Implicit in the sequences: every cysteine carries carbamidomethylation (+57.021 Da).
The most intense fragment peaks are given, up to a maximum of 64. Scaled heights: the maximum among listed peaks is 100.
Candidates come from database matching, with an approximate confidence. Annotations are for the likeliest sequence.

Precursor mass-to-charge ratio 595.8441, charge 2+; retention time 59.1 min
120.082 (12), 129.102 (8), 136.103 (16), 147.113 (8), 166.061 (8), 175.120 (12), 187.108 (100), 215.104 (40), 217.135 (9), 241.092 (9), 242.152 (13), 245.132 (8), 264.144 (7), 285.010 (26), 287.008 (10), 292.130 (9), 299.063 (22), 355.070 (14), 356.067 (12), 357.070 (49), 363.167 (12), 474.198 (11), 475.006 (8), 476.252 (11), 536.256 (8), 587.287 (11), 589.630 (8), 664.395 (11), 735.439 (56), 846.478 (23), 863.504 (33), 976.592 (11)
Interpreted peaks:
a2 187.108
y6 735.439
b2 215.104
y7 863.504
y7-NH3 846.478
int(IQ) 242.152
int(QAY) 363.167
y8 976.592
int(IQAY) 476.252
y5 664.395
int(YQ) 292.130
y1-H2O 129.102
y1 147.113
Plausible peptides:
#1 DVIQAYQLLK, probability 99%
Modified residues: none
Monoisotopic mass: 1189.6707 Da
Error: +2.5 ppm
Explained intensity: 56%
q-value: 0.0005
From protein: DnaJ domain protein (BruAb1_1999, Q57AN3)
Order not shown by the fragments: D1-V2, Y6-L9

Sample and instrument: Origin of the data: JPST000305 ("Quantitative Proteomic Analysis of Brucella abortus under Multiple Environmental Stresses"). This one is from Brucella abortus. Recorded for this sample: strain: 104-M; material: cells. The peptides come from proteins digested with trypsin. Tandem mass spectra were obtained on Q Exactive.